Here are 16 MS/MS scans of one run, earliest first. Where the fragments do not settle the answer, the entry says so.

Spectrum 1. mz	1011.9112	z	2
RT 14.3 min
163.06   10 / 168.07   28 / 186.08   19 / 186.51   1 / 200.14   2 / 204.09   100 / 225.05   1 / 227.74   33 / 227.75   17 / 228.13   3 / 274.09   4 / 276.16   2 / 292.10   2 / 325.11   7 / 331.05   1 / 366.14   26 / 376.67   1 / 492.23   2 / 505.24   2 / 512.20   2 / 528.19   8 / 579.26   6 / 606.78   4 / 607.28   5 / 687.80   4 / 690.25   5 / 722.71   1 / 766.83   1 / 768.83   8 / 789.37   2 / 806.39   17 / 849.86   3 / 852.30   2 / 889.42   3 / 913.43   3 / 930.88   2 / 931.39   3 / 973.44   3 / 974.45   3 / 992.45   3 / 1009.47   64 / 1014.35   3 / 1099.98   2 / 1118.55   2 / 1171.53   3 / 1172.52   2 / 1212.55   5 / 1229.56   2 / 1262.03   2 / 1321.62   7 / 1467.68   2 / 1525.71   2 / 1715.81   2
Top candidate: NISSEEK with an N-glycan of about 1216 Da, composition not settled, 0.90
Observed mass: 2021.808 Da
Identified fragments: y2 +EK 276.16 | y4 +SE 492.23 | y5 +S 579.26 | b2 +NI 228.13 | a2 200.14 | oxonium HexNAc-2H2O 168.07 | oxonium HexNAc-H2O 186.08 | oxonium HexNAc 204.09 | oxonium HexHexNAc 366.14 | Y1 2+ 505.24 | oxonium Hex2HexNAc 528.19 | Y2 2+ 606.78 | Y3 2+ 687.80 | Y4 2+ 768.83 | Y0 806.39 | Y5 2+ 849.86 | Y1 1009.47 | Y2 1212.55 | Y2 2+ 13C 607.28

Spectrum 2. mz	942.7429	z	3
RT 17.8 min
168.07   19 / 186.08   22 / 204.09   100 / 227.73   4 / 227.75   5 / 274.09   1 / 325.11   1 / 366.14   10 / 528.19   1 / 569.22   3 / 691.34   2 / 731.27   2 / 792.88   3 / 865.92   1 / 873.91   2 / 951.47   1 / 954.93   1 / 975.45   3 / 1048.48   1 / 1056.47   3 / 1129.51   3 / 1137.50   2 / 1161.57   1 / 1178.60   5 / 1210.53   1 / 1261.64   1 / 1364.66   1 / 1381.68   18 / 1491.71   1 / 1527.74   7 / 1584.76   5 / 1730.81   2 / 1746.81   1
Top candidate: unassigned
Observed mass: 2825.207 Da

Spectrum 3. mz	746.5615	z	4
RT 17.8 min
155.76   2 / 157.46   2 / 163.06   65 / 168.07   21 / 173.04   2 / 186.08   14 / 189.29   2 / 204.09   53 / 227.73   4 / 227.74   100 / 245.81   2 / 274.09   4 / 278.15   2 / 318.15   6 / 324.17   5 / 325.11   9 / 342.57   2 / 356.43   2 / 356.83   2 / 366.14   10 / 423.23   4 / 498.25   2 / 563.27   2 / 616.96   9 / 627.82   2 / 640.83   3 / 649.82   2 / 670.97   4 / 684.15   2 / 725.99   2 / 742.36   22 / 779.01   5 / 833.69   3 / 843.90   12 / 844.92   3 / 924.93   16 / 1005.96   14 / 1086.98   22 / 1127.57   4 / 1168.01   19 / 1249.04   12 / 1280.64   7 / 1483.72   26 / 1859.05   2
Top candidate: VSHVLN[+1702.5813]DTHMK, 0.90
Chemical formula: C118H195N19O67S
Precursor mass error: +0.4 ppm
Observed mass: 2982.217 Da
Identified fragments: y2 +MK 278.15 | b3 +VSH 324.17 | b4 +V 423.23 | y4-H2O 498.25 | oxonium HexNAc-2H2O 168.07 | oxonium HexNAc-H2O 186.08 | oxonium HexNAc 204.09 | oxonium HexHexNAc 366.14 | Y3 3+ 616.96 | Y0 2+ 640.83 | Y4 3+ 670.97 | Y1 2+ 742.36 | Y2 2+ 843.90 | Y3 2+ 924.93 | Y4 2+ 1005.96 | Y5 2+ 1086.98 | Y0 1280.64 | Y1 1483.72

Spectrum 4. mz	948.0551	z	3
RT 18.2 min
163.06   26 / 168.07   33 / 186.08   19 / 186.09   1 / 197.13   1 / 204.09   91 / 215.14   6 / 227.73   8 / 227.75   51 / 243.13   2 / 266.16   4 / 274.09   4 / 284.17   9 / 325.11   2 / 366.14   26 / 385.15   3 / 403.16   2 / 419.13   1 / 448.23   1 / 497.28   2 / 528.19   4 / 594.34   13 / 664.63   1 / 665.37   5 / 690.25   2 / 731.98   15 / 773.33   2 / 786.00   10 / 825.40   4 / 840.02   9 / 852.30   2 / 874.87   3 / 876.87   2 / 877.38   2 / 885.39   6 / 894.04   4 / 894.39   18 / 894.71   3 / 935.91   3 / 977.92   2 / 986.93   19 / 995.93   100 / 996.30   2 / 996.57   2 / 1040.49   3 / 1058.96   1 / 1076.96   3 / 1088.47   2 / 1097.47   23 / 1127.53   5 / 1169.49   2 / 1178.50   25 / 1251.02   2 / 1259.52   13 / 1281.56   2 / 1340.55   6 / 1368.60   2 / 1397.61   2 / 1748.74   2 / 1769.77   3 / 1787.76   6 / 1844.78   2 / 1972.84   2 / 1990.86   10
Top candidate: EIC[+57.0215]SGN[+1054.3700]SSQC[+57.0215]APNVHK, 0.90
Chemical formula: C110H180N26O57S2
Precursor mass error: +0.3 ppm
Observed mass: 2841.143 Da
Identified fragments: y2 +HK 284.17 | y4 +NV 497.28 | y5 +P 594.34 | y6 +A 665.37 | y7 +C[+57.0215] 825.40 | y9 +SQ 1040.49 | y10 +S 1127.53 | y14 2+ 773.33 | b2 +EI 243.13 | b3 +C[+57.0215] 403.16 | y2-H2O 266.16 | y12-NH3 1281.56 | y13-NH3 1368.60 | b3-H2O 385.15 | a2 215.14 | oxonium HexNAc-2H2O 168.07 | oxonium HexNAc-H2O 186.08 | oxonium HexNAc 204.09 | oxonium HexHexNAc 366.14 | oxonium Hex2HexNAc 528.19 | Y2 3+ 731.98 | Y3 3+ 786.00 | Y4 3+ 840.02 | Y5 3+ 894.04 | Y0 2+ 894.39 | Y1 2+ 995.93 | Y2 2+ 1097.47 | Y3 2+ 1178.50 | Y4 2+ 1259.52 | Y5 2+ 1340.55 | Y1 1990.86 | internal C[+57.0215]SGN 419.13 | internal PNVH 448.23

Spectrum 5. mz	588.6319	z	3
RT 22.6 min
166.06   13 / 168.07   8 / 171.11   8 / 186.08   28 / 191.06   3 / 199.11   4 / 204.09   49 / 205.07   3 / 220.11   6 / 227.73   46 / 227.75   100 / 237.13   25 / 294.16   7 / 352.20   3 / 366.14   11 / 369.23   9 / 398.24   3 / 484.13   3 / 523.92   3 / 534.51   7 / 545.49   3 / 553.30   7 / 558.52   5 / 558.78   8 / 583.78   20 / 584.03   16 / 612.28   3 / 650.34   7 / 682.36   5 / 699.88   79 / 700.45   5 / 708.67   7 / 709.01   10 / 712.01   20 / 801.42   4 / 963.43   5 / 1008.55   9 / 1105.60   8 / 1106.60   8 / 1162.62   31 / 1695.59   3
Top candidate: VHGPPAET[+365.1322]LQPPR, 0.90
Chemical formula: C76H122N20O28
Precursor mass error: +0.1 ppm
Observed mass: 1762.874 Da
Identified fragments: y3 +PPR 369.23 | y9 1008.55 | y10 +P 1105.60 | y10 2+ 553.30 | y11 +G 1162.62 | y12 2+ +H 650.34 | b2 +VH 237.13 | b3 +G 294.16 | y3-NH3 352.20 | oxonium HexNAc-2H2O 168.07 | oxonium HexNAc-H2O 186.08 | oxonium HexNAc 204.09 | oxonium HexHexNAc 366.14 | Y0 2+ 699.88 | Y1 2+ 801.42 | y10 13C 1106.60

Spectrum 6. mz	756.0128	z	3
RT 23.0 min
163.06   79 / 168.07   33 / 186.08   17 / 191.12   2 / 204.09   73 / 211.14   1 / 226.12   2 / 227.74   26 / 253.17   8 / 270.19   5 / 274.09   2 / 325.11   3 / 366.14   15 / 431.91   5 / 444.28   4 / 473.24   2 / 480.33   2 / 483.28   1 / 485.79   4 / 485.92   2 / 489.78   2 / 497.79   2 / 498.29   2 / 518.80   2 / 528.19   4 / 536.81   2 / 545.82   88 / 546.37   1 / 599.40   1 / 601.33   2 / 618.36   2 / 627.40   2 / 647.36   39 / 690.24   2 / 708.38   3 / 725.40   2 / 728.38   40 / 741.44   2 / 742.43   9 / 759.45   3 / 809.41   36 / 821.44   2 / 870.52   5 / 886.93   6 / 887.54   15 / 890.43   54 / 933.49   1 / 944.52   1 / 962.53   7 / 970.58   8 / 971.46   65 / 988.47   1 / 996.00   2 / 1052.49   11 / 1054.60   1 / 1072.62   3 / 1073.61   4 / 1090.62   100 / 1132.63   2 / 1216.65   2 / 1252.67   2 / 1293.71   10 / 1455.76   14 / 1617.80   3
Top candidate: LRPLFN[+1378.4757]K, 0.90
Chemical formula: C94H156N14O49
Precursor mass error: +0.9 ppm
Observed mass: 2265.017 Da
Identified fragments: y5 618.36 | b2 +LR 270.19 | b4 +PL 480.33 | b5 +F 627.40 | b6 +N 741.44 | y5-NH3 601.33 | b2-NH3 253.17 | a5 599.40 | oxonium HexNAc-2H2O 168.07 | oxonium HexNAc-H2O 186.08 | oxonium HexNAc 204.09 | oxonium HexHexNAc 366.14 | Y2 3+ 431.91 | Y0 2+ 444.28 | Y3 3+ 485.92 | oxonium Hex2HexNAc 528.19 | Y1 2+ 545.82 | Y2 2+ 647.36 | Y3 2+ 728.38 | Y4 2+ 809.41 | Y0 887.54 | Y5 2+ 890.43 | Y1 1090.62 | Y2 1293.71 | Y3 1455.76 | Y4 1617.80 | internal PL 211.14

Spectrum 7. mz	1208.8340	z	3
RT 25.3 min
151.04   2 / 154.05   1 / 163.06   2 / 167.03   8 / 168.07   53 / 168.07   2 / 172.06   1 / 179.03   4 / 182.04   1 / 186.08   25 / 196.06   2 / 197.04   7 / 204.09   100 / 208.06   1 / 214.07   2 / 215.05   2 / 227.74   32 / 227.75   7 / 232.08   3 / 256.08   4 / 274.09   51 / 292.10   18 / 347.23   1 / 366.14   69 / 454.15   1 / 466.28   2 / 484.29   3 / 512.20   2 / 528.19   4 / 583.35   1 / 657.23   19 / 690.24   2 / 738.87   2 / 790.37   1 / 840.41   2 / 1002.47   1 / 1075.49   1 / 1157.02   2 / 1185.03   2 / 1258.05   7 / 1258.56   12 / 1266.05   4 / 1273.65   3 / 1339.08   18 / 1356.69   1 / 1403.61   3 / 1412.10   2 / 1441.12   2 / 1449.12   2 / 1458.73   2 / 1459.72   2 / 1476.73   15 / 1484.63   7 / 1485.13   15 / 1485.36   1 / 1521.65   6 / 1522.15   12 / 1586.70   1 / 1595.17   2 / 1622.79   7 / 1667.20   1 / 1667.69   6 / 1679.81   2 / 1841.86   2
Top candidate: FN[+2350.8304]DTNVVHTVK, 0.90
Chemical formula: C146H234N22O83
Precursor mass error: +1.0 ppm
Observed mass: 3623.480 Da
Identified fragments: y3 +TVK 347.23 | y4 +H 484.29 | y5 +V 583.35 | b7 790.37 | y4-H2O 466.28 | oxonium HexNAc-2H2O 168.07 | oxonium HexNAc-H2O 186.08 | oxonium HexNAc 204.09 | oxonium NeuAc-H2O 274.09 | oxonium NeuAc 292.10 | oxonium HexHexNAc 366.14 | oxonium HexHexNAcFuc 512.20 | oxonium Hex2HexNAc 528.19 | oxonium HexHexNAcNeuAc 657.23 | Y1 2+ 738.87 | Y2 2+ 840.41 | Y4 2+ 1002.47 | Y0 1273.65 | Y1 1476.73 | Y1+Fuc 1622.79 | Y2 1679.81 | Y3 1841.86

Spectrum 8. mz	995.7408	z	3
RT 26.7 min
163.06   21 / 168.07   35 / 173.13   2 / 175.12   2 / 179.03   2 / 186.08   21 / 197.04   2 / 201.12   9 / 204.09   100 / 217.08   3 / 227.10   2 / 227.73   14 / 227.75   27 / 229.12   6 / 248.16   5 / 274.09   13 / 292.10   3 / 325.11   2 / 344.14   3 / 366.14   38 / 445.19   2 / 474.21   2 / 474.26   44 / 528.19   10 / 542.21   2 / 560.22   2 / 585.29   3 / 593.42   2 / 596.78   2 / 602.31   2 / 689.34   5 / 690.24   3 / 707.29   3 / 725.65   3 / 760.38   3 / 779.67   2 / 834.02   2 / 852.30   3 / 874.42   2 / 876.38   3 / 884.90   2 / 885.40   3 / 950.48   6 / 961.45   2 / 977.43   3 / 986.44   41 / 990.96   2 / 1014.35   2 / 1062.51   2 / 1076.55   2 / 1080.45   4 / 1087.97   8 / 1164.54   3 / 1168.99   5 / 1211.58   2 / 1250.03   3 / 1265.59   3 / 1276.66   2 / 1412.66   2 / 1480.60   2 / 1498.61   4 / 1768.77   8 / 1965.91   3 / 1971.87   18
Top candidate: DLDTDFTSNASQPETK carrying about 1216 Da of N-glycan of unsettled composition, 0.90
Observed mass: 2984.201 Da
Identified fragments: y2 +TK 248.16 | y4 +PE 474.26 | y5 +Q 602.31 | y6 +S 689.34 | y7 +A 760.38 | y8 +N 874.42 | y9 +S 961.45 | y10 +T 1062.51 | b2 +DL 229.12 | b3 +D 344.14 | b4 +T 445.19 | b5 +D 560.22 | b6 +F 707.29 | b10 1080.45 | y5-NH3 585.29 | y11-NH3 2+ 596.78 | b5-H2O 542.21 | a2 201.12 | oxonium HexNAc-2H2O 168.07 | oxonium HexNAc-H2O 186.08 | oxonium HexNAc 204.09 | oxonium HexHexNAc 366.14 | oxonium Hex2HexNAc 528.19 | Y2 3+ 725.65 | Y3 3+ 779.67 | Y0 2+ 884.90 | Y1 2+ 986.44 | Y2 2+ 1087.97 | Y3 2+ 1168.99 | Y4 2+ 1250.03 | Y0 1768.77 | Y1 1971.87 | internal DT 217.08 | internal PE 227.10 | Y0 2+ 13C 885.40

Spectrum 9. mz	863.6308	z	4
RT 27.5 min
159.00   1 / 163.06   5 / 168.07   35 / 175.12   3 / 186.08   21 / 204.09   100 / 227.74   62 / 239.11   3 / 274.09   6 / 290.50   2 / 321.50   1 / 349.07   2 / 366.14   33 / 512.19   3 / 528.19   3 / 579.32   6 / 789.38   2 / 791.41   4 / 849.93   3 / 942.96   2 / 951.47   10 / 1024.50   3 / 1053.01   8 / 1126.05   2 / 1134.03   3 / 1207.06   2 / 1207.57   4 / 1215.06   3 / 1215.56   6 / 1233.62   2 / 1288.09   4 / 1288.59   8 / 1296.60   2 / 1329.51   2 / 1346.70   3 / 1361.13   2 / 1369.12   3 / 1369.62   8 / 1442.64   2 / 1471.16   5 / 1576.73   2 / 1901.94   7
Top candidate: THNLTNLNPDLQYR carrying about 1753 Da of N-glycan of unsettled composition, 0.90
Observed mass: 3450.494 Da
Identified fragments: y1 +R 175.12 | y4 +LQY 579.32 | y6 +PD 791.41 | y11 1346.70 | b2 +TH 239.11 | b11 1233.62 | oxonium HexNAc-2H2O 168.07 | oxonium HexNAc-H2O 186.08 | oxonium HexNAc 204.09 | oxonium HexHexNAc 366.14 | oxonium HexHexNAcFuc 512.19 | oxonium Hex2HexNAc 528.19 | Y0 2+ 849.93 | Y1 2+ 951.47 | Y1+Fuc 2+ 1024.50 | Y2 2+ 1053.01 | Y3 2+ 1134.03 | Y4 2+ 1215.06 | Y1 1901.94 | Y4 2+ 13C 1215.56

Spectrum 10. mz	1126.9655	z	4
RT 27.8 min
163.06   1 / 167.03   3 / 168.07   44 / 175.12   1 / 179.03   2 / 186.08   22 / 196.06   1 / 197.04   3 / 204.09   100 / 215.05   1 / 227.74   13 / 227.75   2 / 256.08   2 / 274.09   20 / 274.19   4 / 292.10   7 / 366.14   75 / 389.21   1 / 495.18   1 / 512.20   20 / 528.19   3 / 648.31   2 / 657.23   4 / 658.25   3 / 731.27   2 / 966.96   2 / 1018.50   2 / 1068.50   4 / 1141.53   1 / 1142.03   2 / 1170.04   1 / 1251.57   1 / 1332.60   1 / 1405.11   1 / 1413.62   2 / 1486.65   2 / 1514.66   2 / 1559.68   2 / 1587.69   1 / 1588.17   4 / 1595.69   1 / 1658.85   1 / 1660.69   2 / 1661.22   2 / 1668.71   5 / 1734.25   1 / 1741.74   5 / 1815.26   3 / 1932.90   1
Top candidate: SPQSNGTSGVEQIC[+57.0215]VDVR, glycosylated (about 2571 Da of glycan, composition uncertain), taking the precursor as the M+1 isotope peak, 0.90
Observed mass: 4503.833 Da
Identified fragments: y1 +R 175.12 | y2 +V 274.19 | y3 +D 389.21 | y5 +C[+57.0215]V 648.31 | y8 +EQI 1018.50 | oxonium HexNAc-2H2O 168.07 | oxonium HexNAc-H2O 186.08 | oxonium HexNAc 204.09 | oxonium NeuAc-H2O 274.09 | oxonium NeuAc 292.10 | oxonium HexHexNAc 366.14 | oxonium HexHexNAcFuc 512.20 | oxonium Hex2HexNAc 528.19 | oxonium HexHexNAcNeuAc 657.23 | Y0 2+ 966.96 | Y1 2+ 1068.50 | Y1+Fuc 2+ 1141.53 | Y2 2+ 1170.04 | Y0 1932.90 | Y1+Fuc 2+ 13C 1142.03

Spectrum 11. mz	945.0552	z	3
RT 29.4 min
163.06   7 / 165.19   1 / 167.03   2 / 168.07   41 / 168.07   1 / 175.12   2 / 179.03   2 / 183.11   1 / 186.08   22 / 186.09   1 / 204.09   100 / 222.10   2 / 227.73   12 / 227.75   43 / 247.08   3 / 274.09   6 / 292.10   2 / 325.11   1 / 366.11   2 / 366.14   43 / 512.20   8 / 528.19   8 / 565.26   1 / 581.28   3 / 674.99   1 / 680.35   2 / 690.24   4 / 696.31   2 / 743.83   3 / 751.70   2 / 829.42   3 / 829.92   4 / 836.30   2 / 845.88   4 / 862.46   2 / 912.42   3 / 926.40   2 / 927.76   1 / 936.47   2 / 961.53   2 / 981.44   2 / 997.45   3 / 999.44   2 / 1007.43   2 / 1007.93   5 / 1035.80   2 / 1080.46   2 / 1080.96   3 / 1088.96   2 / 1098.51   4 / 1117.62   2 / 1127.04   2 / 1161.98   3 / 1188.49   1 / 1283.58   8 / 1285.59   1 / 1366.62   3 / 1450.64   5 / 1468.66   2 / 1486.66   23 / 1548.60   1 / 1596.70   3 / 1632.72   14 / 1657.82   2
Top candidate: NATGMEVGWYR plus an N-glycan near 1550 Da; its composition is open, 0.90
Observed mass: 2832.144 Da
Identified fragments: y1 +R 175.12 | y4 +GWY 581.28 | y5 +V 680.35 | y8 +GME 997.45 | y9 +T 1098.51 | b2 +NA 186.09 | b2-H2O 168.07 | oxonium HexNAc-2H2O 168.07 | oxonium HexNAc-H2O 186.08 | oxonium HexNAc 204.09 | oxonium HexHexNAc 366.14 | oxonium HexHexNAcFuc 512.20 | oxonium Hex2HexNAc 528.19 | Y1 2+ 743.83 | Y3 2+ 926.40 | Y4 2+ 1007.43 | Y0 1283.58 | Y1 1486.66 | Y1+Fuc 1632.72 | Y4 2+ 13C 1007.93

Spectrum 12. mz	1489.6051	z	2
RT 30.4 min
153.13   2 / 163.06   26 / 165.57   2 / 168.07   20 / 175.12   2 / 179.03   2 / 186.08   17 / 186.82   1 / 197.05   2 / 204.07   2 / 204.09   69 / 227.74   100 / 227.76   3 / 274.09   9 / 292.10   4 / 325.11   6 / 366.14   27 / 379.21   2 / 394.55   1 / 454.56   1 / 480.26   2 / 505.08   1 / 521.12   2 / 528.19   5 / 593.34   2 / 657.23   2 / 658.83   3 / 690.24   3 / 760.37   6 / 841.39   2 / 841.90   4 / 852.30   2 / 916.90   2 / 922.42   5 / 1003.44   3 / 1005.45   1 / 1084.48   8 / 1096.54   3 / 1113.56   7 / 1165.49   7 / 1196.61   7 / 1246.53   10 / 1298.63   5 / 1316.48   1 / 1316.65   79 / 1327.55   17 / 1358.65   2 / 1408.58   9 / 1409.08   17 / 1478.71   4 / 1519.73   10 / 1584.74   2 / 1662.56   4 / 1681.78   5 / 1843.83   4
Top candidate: YSGVNLTGFR plus an N-glycan near 1865 Da; its composition is open, 0.90
Observed mass: 2977.196 Da
Identified fragments: y1 +R 175.12 | y3 +GF 379.21 | y4 +T 480.26 | y5 +L 593.34 | b9-NH3 922.42 | oxonium HexNAc-2H2O 168.07 | oxonium HexNAc-H2O 186.08 | oxonium HexNAc 204.09 | oxonium HexHexNAc 366.14 | oxonium Hex2HexNAc 528.19 | Y1 2+ 658.83 | Y2 2+ 760.37 | Y3 2+ 841.39 | Y5 2+ 1003.44 | Y0 1113.56 | Y1 1316.65 | Y2 1519.73 | Y3 1681.78 | Y4 1843.83

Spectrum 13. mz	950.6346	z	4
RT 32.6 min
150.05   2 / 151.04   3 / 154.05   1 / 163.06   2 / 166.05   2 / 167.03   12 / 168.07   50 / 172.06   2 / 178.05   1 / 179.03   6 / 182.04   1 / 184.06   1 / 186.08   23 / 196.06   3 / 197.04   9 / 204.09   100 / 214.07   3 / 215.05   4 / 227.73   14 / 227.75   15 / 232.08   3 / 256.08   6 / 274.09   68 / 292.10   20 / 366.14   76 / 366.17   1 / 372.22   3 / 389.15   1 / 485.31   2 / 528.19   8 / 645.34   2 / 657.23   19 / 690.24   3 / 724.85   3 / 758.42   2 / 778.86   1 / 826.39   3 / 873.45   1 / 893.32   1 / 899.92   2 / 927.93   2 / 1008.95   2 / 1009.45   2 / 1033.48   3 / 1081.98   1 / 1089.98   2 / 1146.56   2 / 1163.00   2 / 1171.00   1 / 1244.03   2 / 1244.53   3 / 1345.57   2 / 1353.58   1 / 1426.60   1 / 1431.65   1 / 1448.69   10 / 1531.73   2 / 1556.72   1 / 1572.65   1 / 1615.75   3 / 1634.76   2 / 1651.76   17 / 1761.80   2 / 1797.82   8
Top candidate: N[+2350.8304]STLC[+57.0215]DLC[+57.0215]IGPAK, 0.90
Chemical formula: C149H247N23O86S2
Precursor mass error: -0.3 ppm
Observed mass: 3798.509 Da
Identified fragments: y4 372.22 | y5 +I 485.31 | y6 +C[+57.0215] 645.34 | y7 +L 758.42 | y8 +D 873.45 | y9 +C[+57.0215] 1033.48 | y10 +L 1146.56 | oxonium HexNAc-2H2O 168.07 | oxonium HexNAc-H2O 186.08 | oxonium HexNAc 204.09 | oxonium NeuAc-H2O 274.09 | oxonium NeuAc 292.10 | oxonium HexHexNAc 366.14 | oxonium Hex2HexNAc 528.19 | oxonium HexHexNAcNeuAc 657.23 | Y0 2+ 724.85 | Y1 2+ 826.39 | Y2 2+ 927.93 | Y3 2+ 1008.95 | Y4 2+ 1089.98 | Y5 2+ 1171.00 | Y0 1448.69 | Y1 1651.76 | Y1+Fuc 1797.82 | internal LC[+57.0215]D 389.15 | Y3 2+ 13C 1009.45

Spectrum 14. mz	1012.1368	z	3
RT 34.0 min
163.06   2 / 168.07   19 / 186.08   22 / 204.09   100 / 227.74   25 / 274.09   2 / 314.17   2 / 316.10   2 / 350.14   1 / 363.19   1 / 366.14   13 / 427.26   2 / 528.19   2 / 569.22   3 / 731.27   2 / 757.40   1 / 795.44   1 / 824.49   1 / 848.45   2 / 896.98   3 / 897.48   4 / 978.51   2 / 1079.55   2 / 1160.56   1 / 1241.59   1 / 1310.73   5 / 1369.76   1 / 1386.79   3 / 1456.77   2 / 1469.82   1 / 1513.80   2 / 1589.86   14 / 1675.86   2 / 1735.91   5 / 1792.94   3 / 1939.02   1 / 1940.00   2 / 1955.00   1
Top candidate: VDVIVAN[+1647.6132]LTVTDK, 0.90
Chemical formula: C125H212N20O65
Precursor mass error: -0.4 ppm
Observed mass: 3033.389 Da
Identified fragments: y3 +TDK 363.19 | b3 +VDV 314.17 | b4 +I 427.26 | b8 824.49 | oxonium HexNAc-2H2O 168.07 | oxonium HexNAc-H2O 186.08 | oxonium HexNAc 204.09 | oxonium HexHexNAc 366.14 | oxonium Hex2HexNAc 528.19 | Y1 2+ 795.44 | Y2 2+ 896.98 | Y0 1386.79 | Y1 1589.86 | Y1+Fuc 1735.91 | Y2 1792.94 | Y2+Fuc 1939.02 | Y3 1955.00 | Y2 2+ 13C 897.48

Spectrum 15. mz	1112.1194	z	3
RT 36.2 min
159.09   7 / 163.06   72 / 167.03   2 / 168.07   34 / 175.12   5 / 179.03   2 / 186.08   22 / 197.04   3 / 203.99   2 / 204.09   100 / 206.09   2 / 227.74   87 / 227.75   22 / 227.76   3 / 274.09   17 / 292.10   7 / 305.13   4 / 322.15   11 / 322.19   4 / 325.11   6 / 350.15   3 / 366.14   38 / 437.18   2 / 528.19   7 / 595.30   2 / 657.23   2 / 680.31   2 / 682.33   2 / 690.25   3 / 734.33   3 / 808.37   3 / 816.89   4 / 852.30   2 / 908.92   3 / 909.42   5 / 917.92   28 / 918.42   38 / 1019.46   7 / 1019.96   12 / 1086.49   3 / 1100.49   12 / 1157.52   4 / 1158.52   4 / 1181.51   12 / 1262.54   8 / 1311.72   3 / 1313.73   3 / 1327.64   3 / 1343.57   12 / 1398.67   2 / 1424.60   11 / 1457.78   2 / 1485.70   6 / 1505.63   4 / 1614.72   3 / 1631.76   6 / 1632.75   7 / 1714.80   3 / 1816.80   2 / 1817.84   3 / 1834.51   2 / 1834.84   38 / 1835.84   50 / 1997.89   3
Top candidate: WYSAGLASNSSWFR with an N-glycan of about 1703 Da, composition not settled, 0.90
Observed mass: 3333.336 Da
Identified fragments: y1 +R 175.12 | y2 +F 322.19 | y4 +SW 595.30 | y5 +S 682.33 | b2 +WY 350.15 | b3 +S 437.18 | b10-H2O 1019.46 | a2 322.15 | oxonium HexNAc-2H2O 168.07 | oxonium HexNAc-H2O 186.08 | oxonium HexNAc 204.09 | oxonium HexHexNAc 366.14 | oxonium Hex2HexNAc 528.19 | Y1 2+ 917.92 | Y3 2+ 1100.49 | Y4 2+ 1181.51 | Y5 2+ 1262.54 | Y0 1631.76 | Y1 1834.84 | imm(W) 159.09 | Y1 2+ 13C 918.42 | Y0 13C 1632.75 | Y1 13C 1835.84

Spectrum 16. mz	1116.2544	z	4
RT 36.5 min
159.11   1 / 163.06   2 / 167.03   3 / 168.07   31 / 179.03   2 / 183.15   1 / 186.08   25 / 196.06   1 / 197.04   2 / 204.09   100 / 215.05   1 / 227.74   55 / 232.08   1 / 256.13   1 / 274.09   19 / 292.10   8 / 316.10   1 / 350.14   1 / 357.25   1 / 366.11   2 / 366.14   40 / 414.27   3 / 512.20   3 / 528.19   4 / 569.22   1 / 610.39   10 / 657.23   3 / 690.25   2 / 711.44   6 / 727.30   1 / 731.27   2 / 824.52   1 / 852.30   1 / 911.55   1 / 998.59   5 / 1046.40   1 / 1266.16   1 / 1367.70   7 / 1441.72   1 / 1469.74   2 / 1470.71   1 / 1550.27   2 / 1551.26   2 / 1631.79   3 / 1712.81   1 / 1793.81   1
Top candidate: SVSVAAGDSATLNC[+57.0215]TVSSLTPVGPIK, glycosylated (about 1931 Da of glycan, composition uncertain), 0.90
Observed mass: 4460.988 Da
Identified fragments: y3 +PIK 357.25 | y4 +G 414.27 | y6 +PV 610.39 | y7 +T 711.44 | y8 +L 824.52 | y9 +S 911.55 | y10 +S 998.59 | b3-H2O 256.13 | a2 159.11 | oxonium HexNAc-2H2O 168.07 | oxonium HexNAc-H2O 186.08 | oxonium HexNAc 204.09 | oxonium HexHexNAc 366.14 | oxonium HexHexNAcFuc 512.20 | oxonium Hex2HexNAc 528.19 | Y0 2+ 1266.16 | Y1 2+ 1367.70 | Y3 2+ 1550.27

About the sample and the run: Digested with trypsin. MS2 fragmentation method: HCD.